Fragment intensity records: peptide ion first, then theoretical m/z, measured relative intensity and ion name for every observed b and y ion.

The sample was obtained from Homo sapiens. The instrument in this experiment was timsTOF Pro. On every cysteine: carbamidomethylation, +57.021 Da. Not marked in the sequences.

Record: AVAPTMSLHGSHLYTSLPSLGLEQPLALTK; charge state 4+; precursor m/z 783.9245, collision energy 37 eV
pic 1084.602 / 72 y(20)++
pic 1069.625 / 32 y(10)
pic 1061.043 / 70 b(21)++
pic 1032.533 / 47 b(20)++
pic 1012.604 / 22 y(9)
pic 975.991 / 27 b(19)++
pic 899.520 / 69 y(8)
pic 883.948 / 26 b(17)++
pic 834.483 / 6 y(16)++
pic 827.406 / 46 b(16)++
pic 783.890 / 68 b(15)++
pic 770.477 / 70 y(7)
pic 733.366 / 68 b(14)++
pic 683.901 / 70 y(13)++
pic 658.323 / 19 b(7)
pic 642.419 / 40 y(6)
pic 595.293 / 100 b(12)++
pic 591.858 / 52 y(11)++
pic 571.291 / 25 b(6)
pic 545.366 / 23 y(5)
pic 535.316 / 43 y(10)++
pic 483.247 / 65 b(10)++
pic 450.263 / 43 y(8)++
pic 432.282 / 28 y(4)
pic 361.245 / 58 y(3)
pic 248.160 / 54 y(2)
pic 242.150 / 75 b(3)

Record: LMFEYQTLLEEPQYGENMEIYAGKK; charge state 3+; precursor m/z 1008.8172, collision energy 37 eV
pic 1627.778 / 23 y(14)
pic 1402.667 / 14 y(12)
pic 1252.604 / 31 y(21)++
pic 1171.073 / 55 y(20)++
pic 1107.043 / 50 y(19)++
pic 1056.520 / 42 y(18)++
pic 999.977 / 100 y(17)++
pic 943.435 / 18 y(16)++
pic 913.412 / 33 b(7)
pic 878.914 / 52 y(15)++
pic 814.393 / 62 y(14)++
pic 808.456 / 41 y(7)
pic 684.306 / 51 b(5)
pic 679.414 / 42 y(6)
pic 521.243 / 25 b(4)
pic 392.200 / 40 b(3)
pic 332.229 / 36 y(3)

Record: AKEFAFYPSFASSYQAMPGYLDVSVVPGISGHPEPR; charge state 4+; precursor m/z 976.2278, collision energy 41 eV
pic 1505.720 / 35 b(28)++
pic 1433.674 / 18 b(13)
pic 1235.115 / 67 y(23)++
pic 1188.572 / 20 b(10)
pic 1054.036 / 93 y(20)++
pic 1046.538 / 25 y(10)
pic 988.515 / 79 y(19)++
pic 963.940 / 57 b(17)++
pic 949.485 / 75 y(9)
pic 939.989 / 38 y(18)++
pic 911.478 / 35 y(17)++
pic 898.420 / 100 b(16)++
pic 857.419 / 36 b(7)
pic 798.872 / 83 b(14)++
pic 779.379 / 49 y(7)
pic 773.405 / 72 y(15)++
pic 715.891 / 61 y(14)++
pic 694.356 / 60 b(6)
pic 692.347 / 52 y(6)
pic 666.357 / 54 y(13)++
pic 573.307 / 58 y(11)++
pic 547.287 / 57 b(5)
pic 523.773 / 70 y(10)++
pic 498.267 / 61 y(4)
pic 476.250 / 61 b(4)
pic 401.214 / 86 y(3)
pic 272.172 / 69 y(2)

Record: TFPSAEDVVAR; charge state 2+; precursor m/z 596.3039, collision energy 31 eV
pic 1090.553 / 10 y(10)
pic 943.484 / 30 y(9)
pic 847.383 / 19 b(8)
pic 846.432 / 100 y(8)
pic 759.400 / 41 y(7)
pic 688.362 / 21 y(6)
pic 633.288 / 12 b(6)
pic 559.320 / 26 y(5)
pic 444.293 / 27 y(4)
pic 345.224 / 25 y(3)
pic 249.123 / 29 b(2)
pic 246.156 / 25 y(2)

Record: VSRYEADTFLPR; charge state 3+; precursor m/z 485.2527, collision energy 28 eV
pic 922.427 / 50 b(8)
pic 821.379 / 30 b(7)
pic 819.436 / 53 y(7)
pic 748.399 / 40 y(6)
pic 706.352 / 51 b(6)
pic 677.841 / 86 y(11)++
pic 635.315 / 6 b(5)
pic 634.325 / 59 y(10)++
pic 633.372 / 74 y(5)
pic 532.324 / 36 y(4)
pic 506.272 / 33 b(4)
pic 461.717 / 100 b(8)++
pic 411.193 / 95 b(7)++
pic 385.256 / 47 y(3)
pic 343.209 / 42 b(3)
pic 272.172 / 53 y(2)

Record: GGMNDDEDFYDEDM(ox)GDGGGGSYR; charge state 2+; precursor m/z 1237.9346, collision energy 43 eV
pic 1388.458 / 57 b(12)
pic 1331.480 / 21 y(13)
pic 1216.453 / 19 y(12)
pic 981.325 / 41 b(9)
pic 972.384 / 51 y(10)
pic 834.257 / 54 b(8)
pic 825.349 / 100 y(9)
pic 768.327 / 25 y(8)
pic 719.230 / 55 b(7)
pic 653.300 / 98 y(7)
pic 590.188 / 77 b(6)
pic 539.257 / 51 y(5)
pic 475.161 / 38 b(5)
pic 425.214 / 50 y(3)

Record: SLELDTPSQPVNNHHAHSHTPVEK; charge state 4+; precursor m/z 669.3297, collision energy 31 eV
pic 1116.531 / 43 y(20)++
pic 1068.521 / 44 b(10)
pic 1008.493 / 98 y(18)++
pic 1005.511 / 8 y(9)
pic 959.967 / 67 y(17)++
pic 934.474 / 18 y(8)
pic 852.422 / 96 y(15)++
pic 843.409 / 45 b(8)
pic 797.415 / 57 y(7)
pic 754.361 / 100 y(13)++
pic 659.325 / 53 b(6)
pic 640.318 / 88 y(11)++
pic 571.789 / 85 y(10)++
pic 472.277 / 75 y(4)
pic 443.250 / 65 b(4)
pic 399.211 / 80 y(7)++
pic 330.166 / 78 b(3)

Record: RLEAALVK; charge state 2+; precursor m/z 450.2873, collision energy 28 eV
pic 753.462 / 39 b(7)
pic 654.393 / 39 b(6)
pic 630.382 / 17 y(6)
pic 541.309 / 100 b(5)
pic 470.272 / 33 b(4)
pic 399.235 / 44 b(3)
pic 270.192 / 24 b(2)
pic 246.181 / 28 y(2)

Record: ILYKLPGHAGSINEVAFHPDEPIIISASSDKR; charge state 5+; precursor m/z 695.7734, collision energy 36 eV
pic 1250.155 / 30 b(23)++
pic 1145.087 / 11 b(21)++
pic 1137.641 / 15 b(11)
pic 1056.042 / 50 y(19)++
pic 976.542 / 31 y(9)
pic 974.526 / 25 b(18)++
pic 922.551 / 16 b(8)
pic 863.458 / 64 y(8)
pic 832.462 / 33 b(16)++
pic 785.492 / 19 b(7)
pic 764.404 / 48 y(14)++
pic 750.374 / 100 y(7)
pic 747.409 / 30 b(14)++
pic 682.888 / 24 b(13)++
pic 663.342 / 74 y(6)
pic 631.418 / 27 b(5)
pic 625.866 / 3 b(12)++
pic 593.843 / 34 y(11)++
pic 592.305 / 41 y(5)
pic 569.324 / 33 b(11)++
pic 518.334 / 25 b(4)
pic 505.273 / 29 y(4)
pic 497.298 / 32 b(9)++
pic 432.233 / 62 y(8)++
pic 390.239 / 64 b(3)
pic 375.691 / 29 y(7)++
pic 332.175 / 33 y(6)++
pic 303.214 / 49 y(2)
pic 296.656 / 28 y(5)++
pic 227.175 / 14 b(2)

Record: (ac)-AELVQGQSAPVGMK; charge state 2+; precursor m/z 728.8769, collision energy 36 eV
pic 1214.656 / 5 y(12)
pic 1101.572 / 27 y(11)
pic 1002.504 / 65 y(10)
pic 874.445 / 41 y(9)
pic 855.421 / 34 b(8)
pic 817.424 / 38 y(8)
pic 768.389 / 45 b(7)
pic 689.365 / 52 y(7)
pic 640.330 / 37 b(6)
pic 602.333 / 47 y(6)
pic 583.309 / 36 b(5)
pic 531.296 / 40 y(5)
pic 455.250 / 59 b(4)
pic 434.243 / 28 y(4)
pic 356.182 / 100 b(3)
pic 335.175 / 40 y(3)
pic 243.098 / 68 b(2)